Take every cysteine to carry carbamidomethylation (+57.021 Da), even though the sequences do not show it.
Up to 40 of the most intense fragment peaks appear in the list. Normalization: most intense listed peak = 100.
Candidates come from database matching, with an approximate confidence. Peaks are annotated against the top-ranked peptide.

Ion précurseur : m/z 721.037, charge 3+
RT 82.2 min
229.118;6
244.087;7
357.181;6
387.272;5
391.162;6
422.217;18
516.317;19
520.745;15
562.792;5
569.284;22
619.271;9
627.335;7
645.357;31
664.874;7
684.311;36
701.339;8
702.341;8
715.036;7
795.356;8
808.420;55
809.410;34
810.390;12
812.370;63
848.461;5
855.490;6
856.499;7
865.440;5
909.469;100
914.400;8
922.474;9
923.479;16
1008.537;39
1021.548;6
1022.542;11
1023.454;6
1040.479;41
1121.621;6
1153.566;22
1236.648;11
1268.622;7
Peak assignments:
387.272 → y3
516.317 → y4
645.357 → y5
808.420 → y6
909.469 → y7
1008.537 → y8
1121.621 → y9
1236.648 → y10
422.217 → b4
569.284 → b5
684.311 → b6
812.370 → b7
1040.479 → b9
520.745 → b9^2+
1153.566 → b10
1023.454 → b9-NH3
715.036 → precursor-H2O^3+
229.118 → internal LD
391.162 → internal FDQ
ID: HNAVFDQLDLVTYEEVIR (99%)
Modifications: none
Elemental formula: C97H149N25O31
Monoisotopic mass: 2160.0851 Da
Matched intensity: 72%
Order taken from the database: H1-V4, V16-R18

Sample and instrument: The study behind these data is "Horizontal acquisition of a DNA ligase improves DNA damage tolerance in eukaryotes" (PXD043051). Sample source (organism): Adineta vaga. Conditions of this sample: material: whole animal soluble protein extract. The enzyme used for digestion was trypsin. Spectra were acquired on timsTOF Pro.